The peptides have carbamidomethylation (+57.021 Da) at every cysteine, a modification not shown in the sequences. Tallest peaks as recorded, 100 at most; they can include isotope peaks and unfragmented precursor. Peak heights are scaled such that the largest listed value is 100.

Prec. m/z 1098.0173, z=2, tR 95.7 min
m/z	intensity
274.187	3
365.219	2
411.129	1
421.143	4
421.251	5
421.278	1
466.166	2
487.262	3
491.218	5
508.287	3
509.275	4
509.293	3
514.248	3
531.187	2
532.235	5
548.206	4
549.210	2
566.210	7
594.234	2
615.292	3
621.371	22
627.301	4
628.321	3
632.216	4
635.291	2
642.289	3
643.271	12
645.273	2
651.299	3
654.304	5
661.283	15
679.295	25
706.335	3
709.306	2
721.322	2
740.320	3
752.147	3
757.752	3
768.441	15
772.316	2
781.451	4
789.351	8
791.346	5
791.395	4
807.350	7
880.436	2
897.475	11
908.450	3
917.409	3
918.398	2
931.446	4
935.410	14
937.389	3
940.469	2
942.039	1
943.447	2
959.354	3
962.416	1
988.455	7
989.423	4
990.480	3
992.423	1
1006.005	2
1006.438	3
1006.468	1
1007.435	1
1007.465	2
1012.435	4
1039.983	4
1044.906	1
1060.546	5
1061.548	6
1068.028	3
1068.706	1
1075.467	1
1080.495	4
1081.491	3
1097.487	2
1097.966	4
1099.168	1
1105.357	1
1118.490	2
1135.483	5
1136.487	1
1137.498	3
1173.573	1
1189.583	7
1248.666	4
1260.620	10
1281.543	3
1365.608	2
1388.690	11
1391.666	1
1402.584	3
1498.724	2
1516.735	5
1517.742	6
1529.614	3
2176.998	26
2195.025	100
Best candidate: ESTM[+15.9949]TLQQAEYEFLSFVR (confident)
Calculated mass: 2194.0252 Da; Explained intensity: 61%; Backbone bonds with an ion: 12 of 17; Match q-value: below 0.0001; From protein: Oligoribonuclease, mitochondrial (REXO2, A2VE52); Position in protein: 112-129; Stretches of unproven order: E1-T5, V17-R18
Fragment assignments: 274.187 y2, 421.251 y3, 508.287 y4, 548.206 b5-H2O, 549.210 b5-H2O isotope, 566.210 b5, 615.292 b6-CH4SO, 621.371 y5, 651.299 a6, 661.283 b6-H2O, 679.295 b6, 768.441 y6, 789.351 b7-H2O, 807.350 b7, 880.436 y7-NH3, 897.475 y7, 917.409 b8-H2O, 918.398 b8-NH3, 935.410 b8, 988.455 b9-H2O, 989.423 b9-NH3, 1006.438 b9, 1007.435 b9 isotope, 1060.546 y8, 1061.548 y8 isotope, 1135.483 b10, 1136.487 b10 isotope, 1189.583 y9, 1260.620 y10, 1281.543 b11-NH3, 1388.690 y11, 1498.724 y12-H2O, 1516.735 y12, 1517.742 y12 isotope, 2195.025 precursor

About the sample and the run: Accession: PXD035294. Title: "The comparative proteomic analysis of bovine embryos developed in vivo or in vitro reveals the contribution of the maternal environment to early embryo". The sample under study is from Bos taurus. Recorded for this sample: material: pool of 4 embryos; time: 4-6 cell stage. The digestion used trypsin. Which instrument? timsTOF.